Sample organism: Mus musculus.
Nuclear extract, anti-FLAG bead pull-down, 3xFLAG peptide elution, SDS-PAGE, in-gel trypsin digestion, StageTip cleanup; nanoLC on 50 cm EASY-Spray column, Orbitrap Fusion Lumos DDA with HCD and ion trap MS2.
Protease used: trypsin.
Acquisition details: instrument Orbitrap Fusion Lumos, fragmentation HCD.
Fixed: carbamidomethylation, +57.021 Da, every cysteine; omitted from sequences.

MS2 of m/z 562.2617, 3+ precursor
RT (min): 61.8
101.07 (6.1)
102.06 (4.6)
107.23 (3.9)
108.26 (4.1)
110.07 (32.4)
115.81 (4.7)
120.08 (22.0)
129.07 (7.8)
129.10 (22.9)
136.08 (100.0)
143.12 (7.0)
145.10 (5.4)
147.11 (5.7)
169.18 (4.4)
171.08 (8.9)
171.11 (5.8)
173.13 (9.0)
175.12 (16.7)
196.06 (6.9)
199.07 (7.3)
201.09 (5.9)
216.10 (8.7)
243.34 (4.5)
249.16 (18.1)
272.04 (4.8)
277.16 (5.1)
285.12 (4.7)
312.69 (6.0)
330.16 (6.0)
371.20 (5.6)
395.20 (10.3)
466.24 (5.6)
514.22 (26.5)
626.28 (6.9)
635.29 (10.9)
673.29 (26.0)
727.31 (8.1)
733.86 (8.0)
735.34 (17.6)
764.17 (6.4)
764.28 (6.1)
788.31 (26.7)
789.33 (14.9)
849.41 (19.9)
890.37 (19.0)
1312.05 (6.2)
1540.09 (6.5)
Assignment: TNSIELHYCTGAYR [near certain, 99%]
PTMs: only the fixed ones | Theoretical neutral mass: 1683.7675 Da | Error: -2.5 ppm | Matched intensity: 50% | Bond coverage: 7 of 13 | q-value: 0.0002 | Protein match: Integrator complex subunit 13 (IntS13, Q8QZV7) | Taxon: Mus musculus
Identified fragments: internal GA-CO at 101.07, immonium E at 102.06, immonium H at 110.07, internal GA at 129.07, immonium Y at 136.08, y1 at 175.12, b2-NH3 at 199.07, b2 at 216.10, b3-H2O at 285.12, internal SIE at 330.16, y4 at 466.24, y8^2 at 514.22, y10-H2O^2 at 626.28, y10^2 at 635.29, y6 at 727.31, y12^2 at 735.34, y7 at 890.37